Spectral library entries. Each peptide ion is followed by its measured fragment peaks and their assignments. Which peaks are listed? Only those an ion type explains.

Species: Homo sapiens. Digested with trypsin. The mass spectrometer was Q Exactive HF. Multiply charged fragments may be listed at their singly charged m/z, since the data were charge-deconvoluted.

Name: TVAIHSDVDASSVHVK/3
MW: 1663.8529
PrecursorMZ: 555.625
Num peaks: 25
159.077 4 int AS
173.128 100 a2
201.123 19 b2
209.139 4 int VH-CO
225.098 7 int HS
237.135 13 int VH
246.181 7 y2
272.160 6 b3
322.187 17 int AIH
324.165 5 int SVH
340.125 8 int HSD
383.241 19 y3
411.199 7 int SSVH
569.341 11 y5
656.373 19 y6
724.362 9 b7
727.409 13 y7
842.436 13 y8
938.460 10 b9
941.506 5 y9
1056.537 9 y10
1143.568 22 y11
1262.611 12 y12-H2O
1280.623 23 y12
1464.755 6 y14
Match probability: 99%

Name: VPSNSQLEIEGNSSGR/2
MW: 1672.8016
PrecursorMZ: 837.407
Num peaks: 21
157.096 12 int PS-CO
169.133 20 a2
175.119 22 y1
185.092 31 int PS
197.128 15 b2
202.082 12 int SN
216.099 11 int SQ
281.124 13 int PSN-H2O
299.134 29 int PSN
386.167 20 int PSNS
406.202 12 y4
514.224 17 int PSNSQ
577.264 37 y6
706.312 64 y7
819.393 70 y8
930.424 10 y9-H2O
948.437 100 y9
1061.521 89 y10
1189.573 17 y11
1276.610 55 y12
1477.687 70 y14
Match probability: 99%